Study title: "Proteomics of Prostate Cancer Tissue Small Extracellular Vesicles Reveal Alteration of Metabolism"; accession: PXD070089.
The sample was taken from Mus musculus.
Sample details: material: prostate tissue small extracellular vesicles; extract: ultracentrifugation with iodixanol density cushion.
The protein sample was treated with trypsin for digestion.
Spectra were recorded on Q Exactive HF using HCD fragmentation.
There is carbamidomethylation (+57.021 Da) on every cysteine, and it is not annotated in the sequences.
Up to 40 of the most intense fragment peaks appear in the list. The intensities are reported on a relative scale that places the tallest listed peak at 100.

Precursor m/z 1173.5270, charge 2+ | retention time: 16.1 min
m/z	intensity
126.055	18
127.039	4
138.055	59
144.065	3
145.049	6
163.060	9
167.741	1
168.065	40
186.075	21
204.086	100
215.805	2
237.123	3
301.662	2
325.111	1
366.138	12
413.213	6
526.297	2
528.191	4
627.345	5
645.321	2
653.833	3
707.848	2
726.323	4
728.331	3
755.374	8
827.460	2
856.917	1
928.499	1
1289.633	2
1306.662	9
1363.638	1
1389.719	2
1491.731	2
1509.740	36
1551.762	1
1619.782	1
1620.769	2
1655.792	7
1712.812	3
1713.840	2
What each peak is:
ox HexNAc: 204.086
ox HexNAc fragment: 138.055
ox HexNAc-2H2O: 168.065
Y1: 1509.740
ox HexNAc-H2O: 186.075
ox HexHexNAc: 366.138
Y0: 1306.662
Y1 2+: 755.374
Y1+Fuc: 1655.792
y3: 413.213
y5: 627.345
ox Hex2HexNAc: 528.191
a2: 237.123
ox HexNAc fragment: 144.065
Y2: 1712.812
Y0 2+: 653.833
y4: 526.297
y7: 827.460
y8: 928.499
Y2 2+: 856.917
Sequences that fit:
  TYN[Glycan:HexNAc2Hex3Fuc1]TSITIHEK picked at isotope +1: 0.90
Modified residues: an N-glycan of composition HexNAc2Hex3Fuc1 on N3; Theoretical neutral mass: 2344.0316 Da; Bonds covered: 5 of 10; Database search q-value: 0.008; Source protein: Mucin-2 (Fcgbpl1, E9PVG8); Location: 1318-1328; Precursor neutral mass: 2345.039 Da (M+1 peak); Order taken from the database: T1-N3, S5-I6, H9-K11